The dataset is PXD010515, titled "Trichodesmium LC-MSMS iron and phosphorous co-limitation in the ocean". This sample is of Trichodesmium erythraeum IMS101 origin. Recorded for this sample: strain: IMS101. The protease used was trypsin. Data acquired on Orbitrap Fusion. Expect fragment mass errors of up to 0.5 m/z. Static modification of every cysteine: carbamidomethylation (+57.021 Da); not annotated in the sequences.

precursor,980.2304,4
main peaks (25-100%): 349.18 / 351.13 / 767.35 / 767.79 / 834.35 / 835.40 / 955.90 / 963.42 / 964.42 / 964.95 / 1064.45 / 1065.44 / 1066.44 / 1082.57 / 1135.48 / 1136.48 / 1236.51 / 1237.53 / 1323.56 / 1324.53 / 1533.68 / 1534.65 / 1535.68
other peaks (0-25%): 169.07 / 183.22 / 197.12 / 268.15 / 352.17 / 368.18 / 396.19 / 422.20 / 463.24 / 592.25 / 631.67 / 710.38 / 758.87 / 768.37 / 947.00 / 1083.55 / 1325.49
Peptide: QQGVTTLNKEPANTSSSTTPVATAPISTATENQENSSR
Reliability: 0.90
Also possible: none in contention
Elemental formula: C159H265N49O66
Calculated monoisotopic mass: 3916.8886 Da
Mass error: +1.0 ppm
Backbone bonds with an ion: 10 of 37
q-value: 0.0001
Taxon: Trichodesmium erythraeum
Neutral mass: 3916.892 Da
Order not fixed by the main ion series: Q1-A24, P25-I26, N32-Q33, S36-R38
Identified fragments: {"y3": 349.18, "b4-NH3": 396.19, "y4": 463.24, "y5": 592.25, "b7-H2O": 710.38, "y14^2": 767.35, "y7": 834.35, "y7 13C": 835.40, "y8": 963.42, "y8 13C": 964.42, "b19-H2O^2 or b19-NH3^2": 964.95, "y9": 1064.45, "y9 13C": 1065.44, "b10-NH3": 1082.57, "b10-NH3 13C": 1083.55, "y10": 1135.48, "y10 13C": 1136.48, "y11": 1236.51, "y12": 1323.56, "y12 13C": 1324.53, "y14": 1533.68, "y14 13C": 1534.65}